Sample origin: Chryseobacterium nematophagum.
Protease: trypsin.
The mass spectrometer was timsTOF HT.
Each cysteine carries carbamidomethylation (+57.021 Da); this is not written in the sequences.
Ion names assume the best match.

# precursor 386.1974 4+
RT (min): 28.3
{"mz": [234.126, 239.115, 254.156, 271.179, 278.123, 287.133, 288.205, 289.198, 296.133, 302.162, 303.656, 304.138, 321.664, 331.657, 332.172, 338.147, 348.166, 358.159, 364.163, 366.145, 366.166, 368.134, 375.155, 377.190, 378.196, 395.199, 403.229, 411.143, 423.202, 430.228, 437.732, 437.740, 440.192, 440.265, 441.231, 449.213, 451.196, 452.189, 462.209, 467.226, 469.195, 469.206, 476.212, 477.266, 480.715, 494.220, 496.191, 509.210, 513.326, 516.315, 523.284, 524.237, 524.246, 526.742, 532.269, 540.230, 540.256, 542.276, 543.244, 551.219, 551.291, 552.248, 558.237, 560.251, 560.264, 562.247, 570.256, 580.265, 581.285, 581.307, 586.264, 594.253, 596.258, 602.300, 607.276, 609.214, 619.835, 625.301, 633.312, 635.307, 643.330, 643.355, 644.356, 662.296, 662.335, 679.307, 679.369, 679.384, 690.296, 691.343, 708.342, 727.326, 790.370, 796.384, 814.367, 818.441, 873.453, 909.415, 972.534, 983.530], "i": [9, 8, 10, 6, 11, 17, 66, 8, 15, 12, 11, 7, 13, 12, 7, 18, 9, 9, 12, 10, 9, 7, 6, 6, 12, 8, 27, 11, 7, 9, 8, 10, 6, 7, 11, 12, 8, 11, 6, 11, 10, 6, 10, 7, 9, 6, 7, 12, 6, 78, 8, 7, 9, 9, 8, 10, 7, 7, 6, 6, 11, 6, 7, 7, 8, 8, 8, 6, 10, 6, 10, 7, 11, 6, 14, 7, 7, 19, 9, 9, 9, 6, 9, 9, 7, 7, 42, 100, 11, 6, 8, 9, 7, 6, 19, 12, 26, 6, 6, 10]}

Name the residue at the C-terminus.
It is arginine (R).

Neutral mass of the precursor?
The neutral mass is 1540.760 Da, from (m/z − 1.00728) × 4.

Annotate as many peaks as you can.
288.205 y2 +LR, 403.229 y3 +N(deam), 516.315 y4 +L, 679.384 y5 +Y, 873.453 y7 +GH, 972.534 y8 +V, 551.291 y9^2 +E, 570.256 b5, 271.179 y2-NH3, 542.276 y9-H2O^2, 423.202 b4-H2O, 552.248 b5-H2O, 708.342 b7-H2O, 467.226 internal THEV, 469.206 internal TTHE

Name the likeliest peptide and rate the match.
TTTHEVGHYLN(deam)LR
Probability: 99%

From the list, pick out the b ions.
b5.